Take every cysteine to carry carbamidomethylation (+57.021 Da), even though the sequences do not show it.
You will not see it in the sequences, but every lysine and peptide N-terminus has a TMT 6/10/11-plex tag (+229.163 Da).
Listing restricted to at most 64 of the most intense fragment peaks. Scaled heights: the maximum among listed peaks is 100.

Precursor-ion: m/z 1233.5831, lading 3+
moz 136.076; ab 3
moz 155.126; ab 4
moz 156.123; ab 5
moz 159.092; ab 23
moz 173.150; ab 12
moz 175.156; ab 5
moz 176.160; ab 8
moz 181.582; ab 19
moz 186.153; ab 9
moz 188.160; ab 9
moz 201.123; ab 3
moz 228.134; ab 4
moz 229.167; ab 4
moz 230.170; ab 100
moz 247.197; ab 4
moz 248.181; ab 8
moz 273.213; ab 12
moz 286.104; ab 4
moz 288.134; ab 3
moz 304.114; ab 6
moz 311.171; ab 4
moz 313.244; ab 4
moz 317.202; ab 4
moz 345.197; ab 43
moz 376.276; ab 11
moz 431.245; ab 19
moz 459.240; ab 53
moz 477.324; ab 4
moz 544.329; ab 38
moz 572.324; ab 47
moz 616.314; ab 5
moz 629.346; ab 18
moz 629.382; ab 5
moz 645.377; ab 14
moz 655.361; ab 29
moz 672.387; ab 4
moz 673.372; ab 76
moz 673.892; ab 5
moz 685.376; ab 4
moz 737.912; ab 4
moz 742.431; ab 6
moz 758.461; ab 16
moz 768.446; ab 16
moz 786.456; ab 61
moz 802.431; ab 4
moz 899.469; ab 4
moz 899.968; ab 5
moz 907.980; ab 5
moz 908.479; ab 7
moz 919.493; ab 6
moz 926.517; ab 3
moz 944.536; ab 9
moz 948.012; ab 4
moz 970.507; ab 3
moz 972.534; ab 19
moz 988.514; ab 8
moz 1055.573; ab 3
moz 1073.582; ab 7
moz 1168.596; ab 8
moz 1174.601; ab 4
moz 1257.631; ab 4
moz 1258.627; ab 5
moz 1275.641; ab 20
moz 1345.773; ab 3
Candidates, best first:
1. DNLTLWTSDLQGDQT(+79.97)EEKS(+79.97)KDEGLE (95%)
Formula: C143[13C]12H249N34[15N]3O62P2
Share of listed intensity explained: 75%
Protein match: 14-3-3 protein I (14-3-3I, C0H4V6)
Neutral mass: 3697.727 Da
Labelled peaks: 159.09 is immonium W | 228.13 is int. NL | 230.17 is tag ion | 286.10 is int. TSD-H2O | 288.13 is int. WT | 304.11 is int. TSD | 317.20 is a1 | 345.20 is b1 | 431.25 is a2 | 459.24 is b2 | 544.33 is a3 | 572.32 is b3 | 645.38 is a4 | 655.36 is b4-H2O | 673.37 is b4 | 737.91 is y9-H3PO4^2+ | 758.46 is a5 | 768.45 is b5-H2O | 786.46 is b5 | 802.43 is y10-H3PO4^2+ | 919.49 is y6 | 944.54 is a6 | 972.53 is b6 | 988.51 is y7-H3PO4 | 1055.57 is b7-H2O | 1073.58 is b7 | 1257.63 is b9-H2O | 1258.63 is b9-H2O isotope | 1275.64 is b9 | 1345.77 is y8-H3PO4

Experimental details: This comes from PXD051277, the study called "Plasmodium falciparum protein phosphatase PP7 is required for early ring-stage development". organism=Plasmodium falciparum 3D7. Recorded for this sample: strain: 3D7 DiCre PP7-HA:loxP; material: schizonts (saponin-lysed parasite pellet); medium: RPMI 1640 with Albumax II in human erythrocytes; extract: SMOAC phosphopeptide enrichment, basic reversed-phase fractionation; tmt channels: vehicle (DMSO) vs rapamycin-induced PP7 disruption, 5 each; fraction: fraction 4. Digestion: trypsin. Spectra were acquired by HCD fragmentation; the instrument was Orbitrap Eclipse.